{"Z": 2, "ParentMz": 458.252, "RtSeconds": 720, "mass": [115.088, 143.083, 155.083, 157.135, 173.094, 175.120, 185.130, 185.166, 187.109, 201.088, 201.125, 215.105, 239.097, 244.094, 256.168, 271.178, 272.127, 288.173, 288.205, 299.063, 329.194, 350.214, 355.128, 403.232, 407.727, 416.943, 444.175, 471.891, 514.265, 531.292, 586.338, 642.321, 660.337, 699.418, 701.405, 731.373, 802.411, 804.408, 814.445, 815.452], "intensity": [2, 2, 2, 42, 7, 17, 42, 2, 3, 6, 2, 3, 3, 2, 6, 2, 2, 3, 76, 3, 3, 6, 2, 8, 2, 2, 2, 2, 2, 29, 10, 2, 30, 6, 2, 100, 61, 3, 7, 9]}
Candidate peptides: {"LAAEQDIR": "secure, 99%"}
PTMs: none
Molecular formula: C38H66N12O14
Share of listed intensity explained: 86%
Protein: Translin (TSN, Q15631)
Location: 14-21
Observed mass: 914.489 Da
Order not shown by the fragments: none
Peak assignments:
115.088: internal-AA-CO
143.083: internal-AA
157.135: a2
173.094: internal-AE-CO
175.120: y1
185.130: b2
201.088: internal-AE
244.094: internal-QD
256.168: b3
271.178: y2-NH3
272.127: internal-AAE
288.205: y2
403.232: y3
444.175: internal-AEQD
514.265: y4-NH3
531.292: y4
642.321: y5-H2O
660.337: y5
731.373: y6
802.411: y7

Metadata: Sample organism: Homo sapiens. The peptide ions were fragmented by HCD.